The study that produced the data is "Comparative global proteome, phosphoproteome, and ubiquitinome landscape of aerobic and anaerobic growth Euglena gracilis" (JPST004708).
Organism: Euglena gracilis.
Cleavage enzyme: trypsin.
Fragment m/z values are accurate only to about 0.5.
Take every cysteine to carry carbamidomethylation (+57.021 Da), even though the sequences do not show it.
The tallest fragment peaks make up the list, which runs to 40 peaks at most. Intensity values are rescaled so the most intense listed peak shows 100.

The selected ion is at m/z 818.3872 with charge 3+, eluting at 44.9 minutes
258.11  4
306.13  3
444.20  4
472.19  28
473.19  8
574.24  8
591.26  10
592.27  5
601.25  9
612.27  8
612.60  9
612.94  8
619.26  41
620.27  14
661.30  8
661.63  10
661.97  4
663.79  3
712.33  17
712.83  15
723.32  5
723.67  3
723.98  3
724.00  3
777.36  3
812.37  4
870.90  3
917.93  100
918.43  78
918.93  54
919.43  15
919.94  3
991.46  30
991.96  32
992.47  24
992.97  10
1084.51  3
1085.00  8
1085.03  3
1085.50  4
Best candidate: DGLWFPNAEPPAHLTGEYPADR - probable
Precursor error: -2.0 ppm | Matched intensity: 48% | Cleavages seen: 6 of 21
Assignments: y12 2+ 663.79; y13 2+ 712.33; y17 2+ 917.93; y18 2+ 991.96; y18 3+ 661.63; y19 2+ 1084.51; y19 3+ 723.67; b4 472.19; b5 619.26; b11 2+ 612.94; b5-H2O 601.25; a3 258.11; a4 444.20; a5 591.26; b4 13C 473.19; b5 13C 620.27